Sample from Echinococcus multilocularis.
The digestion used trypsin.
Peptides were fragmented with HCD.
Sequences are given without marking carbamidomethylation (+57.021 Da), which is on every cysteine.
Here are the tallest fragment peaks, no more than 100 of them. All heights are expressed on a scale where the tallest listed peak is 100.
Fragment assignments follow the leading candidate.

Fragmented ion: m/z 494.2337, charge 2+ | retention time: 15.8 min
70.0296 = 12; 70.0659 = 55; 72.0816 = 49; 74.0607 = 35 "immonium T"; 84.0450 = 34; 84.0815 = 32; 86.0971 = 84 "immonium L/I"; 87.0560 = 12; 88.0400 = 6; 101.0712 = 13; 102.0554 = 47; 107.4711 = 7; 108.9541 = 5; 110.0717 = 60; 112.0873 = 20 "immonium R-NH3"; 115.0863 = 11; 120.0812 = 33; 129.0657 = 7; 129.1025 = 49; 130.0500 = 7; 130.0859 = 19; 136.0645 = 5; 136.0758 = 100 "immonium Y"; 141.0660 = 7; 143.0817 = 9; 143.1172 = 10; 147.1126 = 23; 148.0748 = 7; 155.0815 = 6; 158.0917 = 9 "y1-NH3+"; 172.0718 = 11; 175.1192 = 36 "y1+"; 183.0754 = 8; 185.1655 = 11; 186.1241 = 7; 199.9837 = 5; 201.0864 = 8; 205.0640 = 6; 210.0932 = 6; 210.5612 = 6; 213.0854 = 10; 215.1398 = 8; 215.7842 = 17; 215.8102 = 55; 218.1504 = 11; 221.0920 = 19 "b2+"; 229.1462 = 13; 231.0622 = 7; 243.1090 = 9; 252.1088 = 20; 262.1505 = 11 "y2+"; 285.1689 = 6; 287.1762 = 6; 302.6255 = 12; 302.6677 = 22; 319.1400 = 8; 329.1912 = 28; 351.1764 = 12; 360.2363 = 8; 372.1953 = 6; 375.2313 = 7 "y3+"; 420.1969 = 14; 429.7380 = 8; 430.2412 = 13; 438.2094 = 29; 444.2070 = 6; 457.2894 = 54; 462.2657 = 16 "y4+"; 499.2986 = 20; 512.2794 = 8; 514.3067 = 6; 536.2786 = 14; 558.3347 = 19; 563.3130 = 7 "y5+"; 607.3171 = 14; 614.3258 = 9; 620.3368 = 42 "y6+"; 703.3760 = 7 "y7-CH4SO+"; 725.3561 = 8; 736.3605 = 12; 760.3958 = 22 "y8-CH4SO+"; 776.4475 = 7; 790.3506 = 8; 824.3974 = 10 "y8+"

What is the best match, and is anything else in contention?
YGM(ox)GTSISR (very high)
Probably co-isolated: HNVSPDGTLTPGRK, charge 3, m/z 493.59; its peaks: y1+ = 147.11, b2+ = 252.11, b3+ = 351.18, y3+ = 360.24, b4+ = 438.21, y4+ = 457.29, y5+ = 558.33